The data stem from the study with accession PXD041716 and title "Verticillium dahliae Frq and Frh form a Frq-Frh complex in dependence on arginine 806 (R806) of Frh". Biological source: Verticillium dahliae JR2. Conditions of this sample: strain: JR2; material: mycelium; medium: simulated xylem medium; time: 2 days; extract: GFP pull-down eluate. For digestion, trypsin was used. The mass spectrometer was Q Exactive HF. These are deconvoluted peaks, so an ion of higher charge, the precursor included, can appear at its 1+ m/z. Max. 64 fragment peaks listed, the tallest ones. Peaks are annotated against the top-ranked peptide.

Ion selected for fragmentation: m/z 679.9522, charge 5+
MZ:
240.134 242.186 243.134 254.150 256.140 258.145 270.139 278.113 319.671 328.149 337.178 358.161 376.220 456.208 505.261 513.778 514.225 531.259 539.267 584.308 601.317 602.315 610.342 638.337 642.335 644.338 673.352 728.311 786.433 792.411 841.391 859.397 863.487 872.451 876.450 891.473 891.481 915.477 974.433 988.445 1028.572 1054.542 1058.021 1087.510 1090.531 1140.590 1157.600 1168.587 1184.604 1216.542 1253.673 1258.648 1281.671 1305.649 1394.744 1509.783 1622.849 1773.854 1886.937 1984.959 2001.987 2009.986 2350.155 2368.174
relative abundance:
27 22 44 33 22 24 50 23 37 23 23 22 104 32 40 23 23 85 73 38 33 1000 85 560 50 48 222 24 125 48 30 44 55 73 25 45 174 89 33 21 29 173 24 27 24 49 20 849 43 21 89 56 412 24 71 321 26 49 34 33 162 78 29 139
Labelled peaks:
243.13 → internal-LE
254.15 → internal-VPG
258.15 → y2-NH3
270.14 → b5^2
278.11 → internal-YN
319.67 → b6^2
328.15 → internal-PET
337.18 → y6^2
358.16 → internal-DLE
376.22 → y3
456.21 → internal-PETQ
505.26 → y4
531.26 → internal-PGVYN
539.27 → b5
584.31 → y5-H2O
602.32 → y5
610.34 → a6
638.34 → b6
644.34 → internal-PGVYNI
673.35 → y6
786.43 → y7
792.41 → b8
863.49 → a9
876.45 → b16^2
891.48 → b9
915.48 → y8
1028.57 → y9
1054.54 → b10
1058.02 → y18^2
1140.59 → y10-NH3
1157.60 → y10
1168.59 → b11
1184.60 → b21^2
1253.67 → a12
1258.65 → y11
1281.67 → b12
1305.65 → b23^2
1394.74 → b13
1509.78 → b14
1622.85 → b15
1773.85 → y15
1886.94 → y16
1984.96 → y17-NH3
2001.99 → y17
2009.99 → b18
2350.16 → b21-H2O
2368.17 → b21
Candidate: RASSHVPGVYNILDLEEEKTEIELAPETQK
Est. probability: 99%
Mods: none
Mass error: -0.3 ppm
Bonds covered: 21 of 29
From protein: DUF6699 domain-containing protein (BJF96_g31, A0A2J8EHD7)
Neutral mass: 3394.725 Da